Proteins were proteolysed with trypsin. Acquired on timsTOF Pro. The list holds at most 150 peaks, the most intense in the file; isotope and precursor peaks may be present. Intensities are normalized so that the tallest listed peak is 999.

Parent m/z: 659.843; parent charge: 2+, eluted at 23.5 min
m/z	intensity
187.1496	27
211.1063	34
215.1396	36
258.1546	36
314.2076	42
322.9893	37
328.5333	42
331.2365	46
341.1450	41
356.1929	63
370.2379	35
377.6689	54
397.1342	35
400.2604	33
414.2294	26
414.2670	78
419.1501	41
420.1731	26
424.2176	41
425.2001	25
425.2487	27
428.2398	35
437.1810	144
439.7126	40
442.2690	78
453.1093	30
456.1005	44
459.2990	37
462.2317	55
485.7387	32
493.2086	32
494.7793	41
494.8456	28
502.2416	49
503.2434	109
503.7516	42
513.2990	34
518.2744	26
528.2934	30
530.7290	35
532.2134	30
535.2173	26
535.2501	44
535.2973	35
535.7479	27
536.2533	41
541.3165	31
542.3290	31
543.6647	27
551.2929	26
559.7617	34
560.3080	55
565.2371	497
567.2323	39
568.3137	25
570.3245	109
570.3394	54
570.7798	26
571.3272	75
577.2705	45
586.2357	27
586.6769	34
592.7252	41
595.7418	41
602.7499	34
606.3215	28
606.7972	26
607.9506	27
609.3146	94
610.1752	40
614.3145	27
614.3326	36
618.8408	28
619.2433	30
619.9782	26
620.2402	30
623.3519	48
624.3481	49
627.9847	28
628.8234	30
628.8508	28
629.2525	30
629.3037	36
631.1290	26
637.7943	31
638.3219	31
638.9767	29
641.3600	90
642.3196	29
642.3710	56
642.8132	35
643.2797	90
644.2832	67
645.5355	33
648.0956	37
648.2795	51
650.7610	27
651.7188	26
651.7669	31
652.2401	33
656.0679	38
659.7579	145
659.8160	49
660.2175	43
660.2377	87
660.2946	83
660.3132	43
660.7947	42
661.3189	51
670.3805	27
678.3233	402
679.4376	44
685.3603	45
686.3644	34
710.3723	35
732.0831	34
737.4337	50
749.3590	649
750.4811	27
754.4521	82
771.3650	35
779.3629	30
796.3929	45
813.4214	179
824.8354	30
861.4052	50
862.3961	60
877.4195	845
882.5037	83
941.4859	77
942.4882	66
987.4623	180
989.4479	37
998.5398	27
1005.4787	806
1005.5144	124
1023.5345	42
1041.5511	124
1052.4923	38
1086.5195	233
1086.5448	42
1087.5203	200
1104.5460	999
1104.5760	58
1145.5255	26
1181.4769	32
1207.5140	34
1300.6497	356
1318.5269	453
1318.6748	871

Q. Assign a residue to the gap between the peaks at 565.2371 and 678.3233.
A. The gap is 113.0862, which matches leucine or isoleucine (L/I), residue mass 113.0841.

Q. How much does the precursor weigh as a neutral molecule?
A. The neutral mass is 1317.671 Da, from (m/z − 1.00728) × 2.

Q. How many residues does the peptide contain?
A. It has 11 residues.

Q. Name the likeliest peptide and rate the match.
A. TIVQQALQDM(+15.99)R
Confidence in the match: almost certain, 99%

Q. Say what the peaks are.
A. b2 215.1396 | y2-CH4SO 258.1546 | b3 314.2076 | internal VQQ 356.1929 | y3 437.1810 | b4 442.2690 | y8²⁺ 503.2434 | a5 542.3290 | y4 565.2371 | b5 570.3245 | b5 isotope 571.3272 | y10²⁺ 609.3146 | b6-H2O 623.3519 | b6 641.3600 | y5 678.3233 | y6-CH4SO 685.3603 | y6-CH4SO isotope 686.3644 | y6 749.3590 | b7 754.4521 | y7-CH4SO 813.4214 | y7 877.4195 | b8 882.5037 | y8-CH4SO 941.4859 | y8-CH4SO isotope 942.4882 | y8-H2O 987.4623 | y8 1005.4787 | y9-H2O 1086.5448 | y9 1104.5460 | parent 1318.6748

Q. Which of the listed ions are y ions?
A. y3, y4, y5, y6, y7, y8, y9 and y10.

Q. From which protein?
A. Apolipoprotein B (apoba, A0A8C7U722, Oncorhynchus mykiss), residues 2440 to 2450; it is shared, with other genes numbering 2.

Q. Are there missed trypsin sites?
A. No, none.

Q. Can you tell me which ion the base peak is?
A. The annotation at m/z 1104.5460 is y9, which stands for the last 9 residues (VQQALQDMR), charge 1+.